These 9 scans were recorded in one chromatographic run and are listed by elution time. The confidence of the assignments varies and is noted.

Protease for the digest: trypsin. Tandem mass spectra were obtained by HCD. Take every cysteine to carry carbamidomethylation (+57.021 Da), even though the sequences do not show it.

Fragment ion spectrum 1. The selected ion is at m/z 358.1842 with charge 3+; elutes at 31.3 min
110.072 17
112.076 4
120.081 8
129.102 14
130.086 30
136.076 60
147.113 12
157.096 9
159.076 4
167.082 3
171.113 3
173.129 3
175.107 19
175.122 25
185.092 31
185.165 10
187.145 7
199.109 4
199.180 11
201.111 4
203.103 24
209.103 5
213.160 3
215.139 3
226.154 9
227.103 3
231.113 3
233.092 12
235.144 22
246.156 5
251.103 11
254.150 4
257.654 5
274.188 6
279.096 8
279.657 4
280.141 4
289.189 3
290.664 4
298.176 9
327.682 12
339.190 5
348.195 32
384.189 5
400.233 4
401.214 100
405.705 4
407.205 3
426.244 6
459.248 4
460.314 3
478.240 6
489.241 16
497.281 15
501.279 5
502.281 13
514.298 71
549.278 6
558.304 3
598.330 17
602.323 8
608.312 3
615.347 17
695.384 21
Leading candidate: VYDPTAHAAK - 99%
Formula: C48H73N13O15
Calculated monoisotopic mass: 1071.5349 Da
Bond coverage: 7 of 9
Precursor neutral mass: 1071.531 Da
Stretches of unproven order: V1-Y2
Matched peaks:
mz,ion
110.072,imm(H)
129.102,y1-H2O
130.086,y1-NH3
136.076,imm(Y)
147.113,y1
235.144,a2
280.141,int. AHA
289.189,y3
290.664,y6-H2O(2+)
339.190,y7-H2O(2+)
348.195,y7(2+)
405.705,y8(2+)
407.205,int. PTAH
426.244,y4
478.240,y9-H2O(2+)
497.281,y5
549.278,int. PTAHAA
598.330,y6
695.384,y7

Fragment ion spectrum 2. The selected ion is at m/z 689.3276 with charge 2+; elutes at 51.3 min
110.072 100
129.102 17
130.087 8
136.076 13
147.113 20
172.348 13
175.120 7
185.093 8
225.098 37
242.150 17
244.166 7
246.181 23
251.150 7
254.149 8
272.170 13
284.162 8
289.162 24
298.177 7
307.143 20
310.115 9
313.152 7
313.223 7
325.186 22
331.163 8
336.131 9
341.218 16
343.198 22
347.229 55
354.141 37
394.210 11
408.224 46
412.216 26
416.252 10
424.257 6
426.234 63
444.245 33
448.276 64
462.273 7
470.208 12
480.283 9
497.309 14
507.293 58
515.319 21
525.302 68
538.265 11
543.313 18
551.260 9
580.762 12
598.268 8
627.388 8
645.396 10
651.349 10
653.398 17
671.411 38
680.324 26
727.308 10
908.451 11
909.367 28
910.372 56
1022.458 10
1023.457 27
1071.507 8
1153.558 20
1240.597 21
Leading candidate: HSAELIEQYCK - 85% / HSEALIEQYCK - 10%
Formula: C59H92N16O20S
Calculated monoisotopic mass: 1376.6395 Da
Bond coverage: 8 of 10
Precursor neutral mass: 1376.641 Da
Stretches of unproven order: A3-L5
Matched peaks under the best match:
mz,ion
110.072,imm(H)
129.102,y1-H2O
130.087,y1-NH3
136.076,imm(Y)
147.113,y1
225.098,b2
307.143,y2
470.208,y3
538.265,b5
598.268,y4
651.349,b6
680.324,precursor-H2O(2+)
727.308,y5
908.451,b8
1071.507,b9
1153.558,y9
1240.597,y10

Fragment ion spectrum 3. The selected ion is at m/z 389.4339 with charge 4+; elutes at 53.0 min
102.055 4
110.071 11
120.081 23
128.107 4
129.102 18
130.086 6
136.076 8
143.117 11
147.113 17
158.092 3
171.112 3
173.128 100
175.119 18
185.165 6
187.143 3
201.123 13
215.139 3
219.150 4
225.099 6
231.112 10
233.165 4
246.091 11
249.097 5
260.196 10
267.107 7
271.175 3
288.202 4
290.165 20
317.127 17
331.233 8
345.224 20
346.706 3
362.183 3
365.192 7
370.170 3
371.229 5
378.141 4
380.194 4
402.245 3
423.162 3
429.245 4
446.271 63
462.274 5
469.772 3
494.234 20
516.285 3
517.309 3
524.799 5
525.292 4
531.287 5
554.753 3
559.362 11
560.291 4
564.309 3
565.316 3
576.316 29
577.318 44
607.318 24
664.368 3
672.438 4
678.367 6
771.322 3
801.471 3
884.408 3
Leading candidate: EFGISHLGEEHGDK - 90%
Formula: C67H99N19O24
Calculated monoisotopic mass: 1553.7110 Da
Bond coverage: 4 of 13
Precursor neutral mass: 1553.706 Da
Stretches of unproven order: E1-I4, S5-H6, G8-D13
Matched peaks:
mz,ion
102.055,a1
110.071,imm(H)
120.081,imm(F)
129.102,y1-H2O
130.086,y1-NH3
147.113,y1
370.170,y10(3+)
554.753,y10(2+)
771.322,y7
884.408,y8
Apparently also in the isolation window: VQHEIITGLR/3 at m/z 389.23, with y1 175.119, y2 288.202, y3 345.224, b3 365.192, y4 446.271, b4 494.234, b5 607.318, y6 672.438

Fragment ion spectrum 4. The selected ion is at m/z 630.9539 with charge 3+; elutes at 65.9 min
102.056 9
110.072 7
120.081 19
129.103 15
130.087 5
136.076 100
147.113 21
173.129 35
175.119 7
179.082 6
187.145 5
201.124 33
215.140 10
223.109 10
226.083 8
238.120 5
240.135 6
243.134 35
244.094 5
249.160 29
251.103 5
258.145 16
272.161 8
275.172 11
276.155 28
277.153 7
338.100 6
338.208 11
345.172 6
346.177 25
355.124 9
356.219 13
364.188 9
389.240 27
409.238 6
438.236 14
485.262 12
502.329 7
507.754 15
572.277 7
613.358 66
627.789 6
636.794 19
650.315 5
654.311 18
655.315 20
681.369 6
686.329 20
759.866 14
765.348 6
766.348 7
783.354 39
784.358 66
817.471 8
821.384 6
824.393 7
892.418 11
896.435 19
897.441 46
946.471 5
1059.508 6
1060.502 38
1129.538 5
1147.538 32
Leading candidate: ENEFVEEPLDDRNER - 90%
Formula: C78H119N23O32
Calculated monoisotopic mass: 1889.8391 Da
Bond coverage: 8 of 14
Precursor neutral mass: 1889.840 Da
Stretches of unproven order: E1-N2, P8-D10, D11-E14
Matched peaks:
mz,ion
102.056,a1
120.081,imm(F)
175.119,y1
226.083,b2-H2O
244.094,b2
345.172,y5(2+)
355.124,b3-H2O
507.754,y8(2+)
572.277,y9(2+)
627.789,y10-H2O(2+)
636.794,y10(2+)
686.329,y11(2+)
759.866,y12(2+)
824.393,y13(2+)

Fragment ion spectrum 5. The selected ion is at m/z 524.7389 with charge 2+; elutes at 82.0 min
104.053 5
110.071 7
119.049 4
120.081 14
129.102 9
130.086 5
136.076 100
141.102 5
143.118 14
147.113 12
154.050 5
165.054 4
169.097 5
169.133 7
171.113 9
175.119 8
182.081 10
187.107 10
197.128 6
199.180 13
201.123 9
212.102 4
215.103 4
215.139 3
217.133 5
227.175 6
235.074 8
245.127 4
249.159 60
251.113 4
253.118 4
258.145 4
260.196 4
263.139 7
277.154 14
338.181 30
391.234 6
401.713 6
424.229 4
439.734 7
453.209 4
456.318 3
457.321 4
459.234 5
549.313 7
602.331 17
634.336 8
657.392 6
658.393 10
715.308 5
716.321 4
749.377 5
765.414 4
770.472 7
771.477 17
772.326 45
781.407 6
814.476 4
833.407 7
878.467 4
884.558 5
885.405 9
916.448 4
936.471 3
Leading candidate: YLGFDDYR - 99%
Formula: C49H65N11O15
Calculated monoisotopic mass: 1047.4662 Da
Bond coverage: 6 of 7
Precursor neutral mass: 1047.463 Da
Stretches of unproven order: F4-D5
Matched peaks:
mz,ion
120.081,imm(F)
136.076,imm(Y)
143.118,int. LG-CO
171.113,int. LG
175.119,y1
249.159,a2
277.154,b2
338.181,y2
453.209,y3
715.308,y5
772.326,y6
885.405,y7

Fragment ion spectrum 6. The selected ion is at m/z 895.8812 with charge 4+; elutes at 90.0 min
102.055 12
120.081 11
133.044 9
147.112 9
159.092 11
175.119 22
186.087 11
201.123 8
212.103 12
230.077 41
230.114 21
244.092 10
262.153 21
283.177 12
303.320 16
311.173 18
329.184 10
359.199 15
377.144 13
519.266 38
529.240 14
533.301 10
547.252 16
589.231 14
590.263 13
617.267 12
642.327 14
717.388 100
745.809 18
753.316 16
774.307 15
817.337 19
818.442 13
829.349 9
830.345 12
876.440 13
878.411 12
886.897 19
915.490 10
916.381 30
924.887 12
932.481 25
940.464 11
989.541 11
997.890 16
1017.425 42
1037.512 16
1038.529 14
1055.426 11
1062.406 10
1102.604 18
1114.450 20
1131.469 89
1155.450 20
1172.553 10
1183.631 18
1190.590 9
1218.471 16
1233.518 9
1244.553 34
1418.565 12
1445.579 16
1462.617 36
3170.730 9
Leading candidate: VACEEIDVDDELNNEDETGENEENTPSSSAIR - 60%
Precursor neutral mass: 3579.496 Da
Matched peaks:
mz,ion
102.055,imm(E)
133.044,imm(C(cam))
175.119,y1
359.199,y7(2+)
533.301,y5
589.231,b5
717.388,y7
817.337,b7
818.442,y8
932.481,y9
1172.553,y11-H2O

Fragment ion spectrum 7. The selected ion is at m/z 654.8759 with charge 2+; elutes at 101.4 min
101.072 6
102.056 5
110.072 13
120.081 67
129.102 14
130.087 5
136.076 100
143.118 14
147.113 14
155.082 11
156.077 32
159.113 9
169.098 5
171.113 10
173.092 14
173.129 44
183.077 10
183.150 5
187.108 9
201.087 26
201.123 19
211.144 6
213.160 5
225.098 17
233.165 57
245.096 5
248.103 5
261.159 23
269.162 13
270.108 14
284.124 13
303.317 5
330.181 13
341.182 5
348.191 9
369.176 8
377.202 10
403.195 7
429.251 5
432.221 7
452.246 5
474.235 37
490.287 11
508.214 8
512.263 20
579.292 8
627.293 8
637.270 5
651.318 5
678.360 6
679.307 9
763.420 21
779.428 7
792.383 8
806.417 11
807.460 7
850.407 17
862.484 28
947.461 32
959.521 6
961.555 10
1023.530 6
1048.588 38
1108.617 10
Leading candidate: FLSVVSSVLTEK - 99%
Formula: C60H101N13O19
Calculated monoisotopic mass: 1307.7337 Da
Bond coverage: 7 of 11
Precursor neutral mass: 1307.737 Da
Stretches of unproven order: F1-L2, S6-V8, T10-E11
Matched peaks:
mz,ion
102.056,imm(E)
120.081,imm(F)
129.102,y1-H2O
130.087,y1-NH3
147.113,y1
233.165,a2
261.159,b2
330.181,b3-H2O
348.191,b3
377.202,y3
429.251,b4-H2O
490.287,y4
763.420,y7
862.484,y8
961.555,y9
1048.588,y10

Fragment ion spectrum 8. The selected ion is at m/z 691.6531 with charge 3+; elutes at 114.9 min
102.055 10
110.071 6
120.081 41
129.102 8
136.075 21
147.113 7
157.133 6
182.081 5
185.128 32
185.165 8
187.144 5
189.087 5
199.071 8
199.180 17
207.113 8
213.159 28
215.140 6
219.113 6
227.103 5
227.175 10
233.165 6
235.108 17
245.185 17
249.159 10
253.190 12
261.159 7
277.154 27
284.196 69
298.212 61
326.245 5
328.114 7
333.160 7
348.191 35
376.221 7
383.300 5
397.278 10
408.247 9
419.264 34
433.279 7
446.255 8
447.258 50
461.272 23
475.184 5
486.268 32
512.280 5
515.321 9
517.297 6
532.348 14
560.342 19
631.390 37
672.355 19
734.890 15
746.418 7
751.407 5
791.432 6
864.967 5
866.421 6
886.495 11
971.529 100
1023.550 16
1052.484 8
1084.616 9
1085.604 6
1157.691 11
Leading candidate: ECDIVFSGLDADYAGAIEK - 90%
Formula: C90H137N21O33S
Calculated monoisotopic mass: 2071.9408 Da
Bond coverage: 5 of 18
Precursor neutral mass: 2071.937 Da
Stretches of unproven order: E1-L9, D10-A11, Y13-A14, G15-E18
Matched peaks:
mz,ion
102.055,a1
120.081,imm(F)
129.102,y1-H2O
136.075,imm(Y)
147.113,y1
517.297,y5
751.407,y7
866.421,y8
1052.484,y10

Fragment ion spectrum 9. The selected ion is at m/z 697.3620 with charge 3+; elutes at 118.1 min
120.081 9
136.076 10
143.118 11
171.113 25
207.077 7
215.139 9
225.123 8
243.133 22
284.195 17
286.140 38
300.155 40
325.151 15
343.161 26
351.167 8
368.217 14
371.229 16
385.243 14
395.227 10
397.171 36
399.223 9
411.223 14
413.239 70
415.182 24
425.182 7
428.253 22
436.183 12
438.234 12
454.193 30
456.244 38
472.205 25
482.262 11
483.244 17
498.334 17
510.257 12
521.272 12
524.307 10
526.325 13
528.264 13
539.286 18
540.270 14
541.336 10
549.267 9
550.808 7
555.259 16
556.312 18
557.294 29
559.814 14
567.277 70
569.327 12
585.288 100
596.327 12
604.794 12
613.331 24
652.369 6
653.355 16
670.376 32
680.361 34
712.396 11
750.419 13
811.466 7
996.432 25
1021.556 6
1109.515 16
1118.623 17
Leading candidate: TPEDDPPPFIVAVVGPPGTGK - 90%
Formula: C96H148N22O30
Calculated monoisotopic mass: 2089.0732 Da
Bond coverage: 6 of 20
Precursor neutral mass: 2089.064 Da
Stretches of unproven order: T1-F9, V11-A12, P16-K21
Matched peaks:
mz,ion
120.081,imm(F)
171.113,a2
300.155,a3
539.286,y6-NH3
556.312,y6
613.331,y7
712.396,y8
811.466,y9
996.432,b9
1109.515,b10